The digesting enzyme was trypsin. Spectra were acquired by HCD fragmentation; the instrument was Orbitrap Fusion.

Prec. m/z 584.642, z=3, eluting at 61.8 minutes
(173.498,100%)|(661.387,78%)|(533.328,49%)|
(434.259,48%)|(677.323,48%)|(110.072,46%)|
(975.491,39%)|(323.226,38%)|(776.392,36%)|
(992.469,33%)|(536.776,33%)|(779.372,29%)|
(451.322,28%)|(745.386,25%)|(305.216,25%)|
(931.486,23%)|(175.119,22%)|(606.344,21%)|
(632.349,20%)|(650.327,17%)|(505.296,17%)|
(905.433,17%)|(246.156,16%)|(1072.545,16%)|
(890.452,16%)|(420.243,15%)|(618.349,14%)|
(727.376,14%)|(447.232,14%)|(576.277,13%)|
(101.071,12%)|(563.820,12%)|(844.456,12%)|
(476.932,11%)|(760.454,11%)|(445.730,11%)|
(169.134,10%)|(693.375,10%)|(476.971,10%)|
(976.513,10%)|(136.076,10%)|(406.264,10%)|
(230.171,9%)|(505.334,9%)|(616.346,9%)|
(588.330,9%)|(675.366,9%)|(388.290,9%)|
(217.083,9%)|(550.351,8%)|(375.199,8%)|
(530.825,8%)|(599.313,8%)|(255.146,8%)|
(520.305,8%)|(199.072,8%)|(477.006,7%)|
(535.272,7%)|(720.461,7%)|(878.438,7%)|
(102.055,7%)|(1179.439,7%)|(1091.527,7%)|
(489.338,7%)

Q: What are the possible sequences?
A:
1) (tmtpro)-EVQVSEVTENSAR, near certain, 99%

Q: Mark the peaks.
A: 175.12 is y1 +R, 246.16 is y2 +A, 447.23 is y4 +NS, 576.28 is y5 +E, 677.32 is y6 +T, 776.39 is y7 +V, 905.43 is y8 +E, 992.47 is y9 +S, 1091.53 is y10 +V, 434.26 is b1 +(tmtpro)-E, 533.33 is b2 +V, 661.39 is b3 +Q, 760.45 is b4 +V, 406.26 is a1, 505.33 is a2, 101.07 is imm(Q), 102.06 is imm(E), 305.22 is cleaved tag

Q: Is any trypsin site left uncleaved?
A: Missed sites: 0.

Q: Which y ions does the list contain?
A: y1, y2, y4, y5, y6, y7, y8, y9 and y10.